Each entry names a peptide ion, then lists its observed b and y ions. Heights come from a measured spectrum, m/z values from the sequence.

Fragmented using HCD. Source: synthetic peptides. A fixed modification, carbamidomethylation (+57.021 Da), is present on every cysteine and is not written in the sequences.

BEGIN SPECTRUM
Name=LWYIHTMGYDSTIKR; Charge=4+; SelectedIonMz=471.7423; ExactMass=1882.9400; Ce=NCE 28
m/e          RA           label
175.119      19           y1
259.176      6            y4(2+)
300.171      30           b2
302.692      49           y5(2+)
303.214      8            y2
360.206      16           y6(2+)
416.298      16           y3
436.884      72           y11(3+)
470.248      24           y8(2+)
474.578      23           y12(3+)
517.346      13           y4
528.933      100          y13(3+)
535.769      14           y9(2+)
586.292      50           y10(2+)
590.959      66           y14(3+)
604.378      29           y5
654.822      66           y11(2+)
711.364      22           y12(2+)
719.405      20           y6
792.896      19           y13(2+)
939.489      14           y8
1171.578     6            y10
END SPECTRUM

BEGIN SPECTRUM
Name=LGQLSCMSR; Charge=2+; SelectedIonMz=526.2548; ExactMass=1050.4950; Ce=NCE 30
m/e          RA           label
171.113      11           b2
175.119      11           y1
262.151      10           y2
277.115      1            y4(2+)
299.171      46           b3
320.631      4            y5(2+)
393.191      11           y3
412.255      5            b4
441.202      5            y7(2+)
553.222      23           y4
640.254      100          y5
753.338      77           y6
881.397      15           y7
938.418      44           y8
END SPECTRUM

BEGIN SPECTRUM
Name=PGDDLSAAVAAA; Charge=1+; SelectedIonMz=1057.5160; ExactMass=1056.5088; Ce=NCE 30
m/e          RA           label
155.081      2            b2
270.108      31           b3
385.135      100          b4
498.219      59           b5
585.251      30           b6
656.289      73           b7
826.394      49           b9
897.431      31           b10
968.468      12           b11
END SPECTRUM

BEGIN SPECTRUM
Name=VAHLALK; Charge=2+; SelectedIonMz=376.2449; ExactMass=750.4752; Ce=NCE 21
m/e          RA           label
147.113      17           y1
171.113      19           b2
260.197      4            y2
291.192      100          y5(2+)
308.172      14           b3
326.711      55           y6(2+)
331.234      8            y3
421.256      5            b4
444.318      17           y4
492.293      14           b5
581.377      41           y5
605.377      13           b6
652.414      25           y6
END SPECTRUM

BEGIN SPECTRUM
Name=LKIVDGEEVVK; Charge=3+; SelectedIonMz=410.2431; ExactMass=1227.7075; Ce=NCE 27
m/e          RA           label
147.113      74           y1
173.128      2            y3(2+)
242.186      37           b2
246.181      57           y2
285.186      14           b5(2+)
313.697      2            b6(2+)
330.682      5            y6(2+)
345.250      48           y3
355.270      18           b3
454.339      21           b4
474.292      100          y4
558.319      51           y10(2+)
569.366      13           b5
603.335      19           y5
626.387      11           b6
660.356      58           y6
755.430      12           b7
775.383      39           y7
874.452      19           y8
884.472      14           b8
983.541      4            b9
987.536      6            y9
END SPECTRUM